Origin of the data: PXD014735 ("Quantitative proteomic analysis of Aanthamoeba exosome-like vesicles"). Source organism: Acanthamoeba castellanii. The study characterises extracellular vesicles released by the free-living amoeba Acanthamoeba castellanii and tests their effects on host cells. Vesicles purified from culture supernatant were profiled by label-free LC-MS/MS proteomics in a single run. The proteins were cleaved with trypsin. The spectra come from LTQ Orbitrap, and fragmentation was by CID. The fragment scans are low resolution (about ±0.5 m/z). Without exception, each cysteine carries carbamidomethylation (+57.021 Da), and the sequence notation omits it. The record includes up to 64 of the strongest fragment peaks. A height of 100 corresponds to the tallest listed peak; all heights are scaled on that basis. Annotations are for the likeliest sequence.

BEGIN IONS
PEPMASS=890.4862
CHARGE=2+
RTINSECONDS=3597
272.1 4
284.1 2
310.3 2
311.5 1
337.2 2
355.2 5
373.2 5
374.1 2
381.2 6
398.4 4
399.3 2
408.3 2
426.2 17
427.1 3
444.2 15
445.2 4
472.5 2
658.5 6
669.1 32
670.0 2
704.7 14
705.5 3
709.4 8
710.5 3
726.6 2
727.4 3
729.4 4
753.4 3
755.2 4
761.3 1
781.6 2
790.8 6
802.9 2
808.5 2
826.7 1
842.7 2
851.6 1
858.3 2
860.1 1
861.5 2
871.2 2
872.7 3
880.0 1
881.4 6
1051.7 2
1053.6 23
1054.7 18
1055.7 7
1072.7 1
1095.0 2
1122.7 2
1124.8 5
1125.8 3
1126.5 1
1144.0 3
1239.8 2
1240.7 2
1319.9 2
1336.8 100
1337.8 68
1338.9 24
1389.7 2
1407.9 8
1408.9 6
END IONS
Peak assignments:
* 658.5 = y(5)
* 729.4 = y(6) +A
* 842.7 = y(7) +I
* 1053.6 = y(9) +PN
* 1124.8 = y(10) +A
* 1336.8 = y(12) +PD
* 669.1 = y(12)²⁺
* 704.7 = y(13)²⁺ +A
* 755.2 = y(14)²⁺ +T
* 272.1 = b(3) +AEA
* 444.2 = b(5) +TA
* 727.4 = b(8) +PDA
* 1122.7 = b(12)
* 426.2 = b(5)-H2O
* 709.4 = b(8)-H2O
* 881.4 = precursor-H2O²⁺
* 427.1 = b(5)-H2O+i
* 445.2 = b(5)+i
* 710.5 = b(8)-H2O+i
* 1054.7 = y(9)+i
* 1125.8 = y(10)+i
* 1337.8 = y(12)+i
Best match: AEATAPDAPNIAWVLLK
Match confidence: 99%
PTMs: none | Precursor mass error: +0.7 ppm | Bond coverage: 8 of 16 | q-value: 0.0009 | Protein: Exported protein, putative (ACA1_207480, L8H0M4) | Position in protein: 115-131 | Organism: Acanthamoeba castellanii | Order not shown by the fragments: A1-A3, P6-D7, P9-N10, W13-K17